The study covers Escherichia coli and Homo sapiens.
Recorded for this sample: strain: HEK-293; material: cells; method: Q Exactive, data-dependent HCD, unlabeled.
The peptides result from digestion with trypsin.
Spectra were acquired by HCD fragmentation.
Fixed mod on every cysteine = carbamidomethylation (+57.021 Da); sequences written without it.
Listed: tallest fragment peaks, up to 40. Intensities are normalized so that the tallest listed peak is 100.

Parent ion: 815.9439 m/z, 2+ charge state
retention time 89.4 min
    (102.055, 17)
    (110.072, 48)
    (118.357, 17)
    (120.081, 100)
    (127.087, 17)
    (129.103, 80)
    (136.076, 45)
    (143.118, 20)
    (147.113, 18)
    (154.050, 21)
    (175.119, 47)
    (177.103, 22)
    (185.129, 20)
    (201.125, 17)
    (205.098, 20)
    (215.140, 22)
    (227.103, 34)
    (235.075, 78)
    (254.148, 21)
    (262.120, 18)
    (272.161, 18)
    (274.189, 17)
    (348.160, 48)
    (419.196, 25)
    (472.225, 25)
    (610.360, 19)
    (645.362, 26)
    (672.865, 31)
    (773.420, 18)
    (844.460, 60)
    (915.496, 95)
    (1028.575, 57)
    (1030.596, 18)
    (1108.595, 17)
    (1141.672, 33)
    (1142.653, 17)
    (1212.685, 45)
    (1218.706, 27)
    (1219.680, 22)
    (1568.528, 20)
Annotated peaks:
ion	m/z
y1	175.12
internal LA	185.13
b2	235.08
b3	348.16
b4	419.20
b5-H2O	472.23
y6	645.36
y7	773.42
y8	844.46
y9	915.50
y10	1028.58
y11	1141.67
y12	1212.69
Best hit: SM[+15.9949]LAALIAAQATALNR
Estimated probability: 90%
Not ruled out: none in contention
Modifications: oxidation on M2; Precursor error: -8.6 ppm; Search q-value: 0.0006; Protein match: Ribonucleoprotein PTB-binding 1 (RAVER1, Q8IY67); Position in protein: 305-320